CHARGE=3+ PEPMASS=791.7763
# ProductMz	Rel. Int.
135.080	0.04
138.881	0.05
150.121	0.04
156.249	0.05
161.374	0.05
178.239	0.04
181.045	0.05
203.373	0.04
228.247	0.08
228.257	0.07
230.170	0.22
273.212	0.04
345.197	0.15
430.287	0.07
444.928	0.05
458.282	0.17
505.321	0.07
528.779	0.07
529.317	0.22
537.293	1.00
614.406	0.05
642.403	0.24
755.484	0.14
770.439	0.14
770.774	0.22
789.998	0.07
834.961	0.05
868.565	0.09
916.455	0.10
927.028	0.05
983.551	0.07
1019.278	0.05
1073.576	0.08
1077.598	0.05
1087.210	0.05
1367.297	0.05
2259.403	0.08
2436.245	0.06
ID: [+229.1629]-DLAILLGM[+15.9949]LDPAERDEK[+229.1629]
Certainty: confident, 99%
Mods: a TMT 6/10/11-plex tag on the N-terminus, oxidation on M8 and a TMT 6/10/11-plex tag on K17 | Molecular formula: C98[13C]8H179N23[15N]2O33S | Theoretical neutral mass: 2372.3027 Da | Intensity explained: 70% | Source protein: Peroxiredoxin-6 (PRDX6, A0A5F9DUR5) | Organism: Oryctolagus cuniculus | Precursor neutral mass: 2372.307 Da | Residues whose order the peaks leave open: G7-D10, P11-D15, E16-K17
Peak assignments: {"537.29": "y(7)^2", "642.40": "b(4)", "770.77": "prec-CH4SO^3 13C", "529.32": "b(3)", "230.17": "cleaved tag", "458.28": "b(2)", "345.20": "b(1)", "755.48": "b(5)", "770.44": "prec-CH4SO^3", "868.57": "b(6)", "1073.58": "y(7)", "528.78": "y(7)-NH3^2", "505.32": "y(2)", "430.29": "a(2)", "614.41": "a(4)"}

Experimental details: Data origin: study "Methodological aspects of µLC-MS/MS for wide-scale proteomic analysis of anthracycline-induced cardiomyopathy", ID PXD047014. Material from Oryctolagus cuniculus was analysed. enzyme=trypsin. The spectra come from Q Exactive, and fragmentation was by HCD.